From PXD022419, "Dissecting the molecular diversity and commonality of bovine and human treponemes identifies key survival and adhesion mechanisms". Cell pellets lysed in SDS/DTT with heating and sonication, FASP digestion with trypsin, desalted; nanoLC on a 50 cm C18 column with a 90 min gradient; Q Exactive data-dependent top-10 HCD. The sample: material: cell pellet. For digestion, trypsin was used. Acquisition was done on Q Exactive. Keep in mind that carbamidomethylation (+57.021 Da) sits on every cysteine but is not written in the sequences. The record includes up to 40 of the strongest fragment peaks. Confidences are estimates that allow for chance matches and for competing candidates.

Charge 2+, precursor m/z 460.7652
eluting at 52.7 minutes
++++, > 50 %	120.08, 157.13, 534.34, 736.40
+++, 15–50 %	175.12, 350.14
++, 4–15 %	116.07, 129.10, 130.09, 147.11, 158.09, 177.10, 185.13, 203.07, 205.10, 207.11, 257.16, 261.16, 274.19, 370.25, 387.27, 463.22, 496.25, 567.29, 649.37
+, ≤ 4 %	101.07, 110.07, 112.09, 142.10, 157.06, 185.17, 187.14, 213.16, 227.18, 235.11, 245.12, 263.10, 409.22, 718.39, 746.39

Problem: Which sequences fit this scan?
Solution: AISDFLVR
Assignment confidence: 0.99

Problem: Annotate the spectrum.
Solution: {"175.12": "y1", "274.19": "y2", "387.27": "y3", "534.34": "y4", "649.37": "y5", "736.40": "y6", "185.13": "b2", "158.09": "y1-NH3", "257.16": "y2-NH3", "370.25": "y3-NH3", "718.39": "y6-H2O", "157.13": "a2", "185.17": "LV-CO internal", "203.07": "SD internal", "213.16": "LV internal", "235.11": "DF-CO internal", "261.16": "FL internal", "263.10": "DF internal", "350.14": "SDF internal", "463.22": "ISDF internal", "112.09": "Imm-R-NH3", "120.08": "Imm-F"}

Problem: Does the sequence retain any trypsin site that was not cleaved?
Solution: Count: 0.

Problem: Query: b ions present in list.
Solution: b2.

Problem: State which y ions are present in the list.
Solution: y1, y2, y3, y4, y5 and y6.

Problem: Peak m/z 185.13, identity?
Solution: mz=185.13; ion=b2; description=the first 2 residues (AI), charge 1+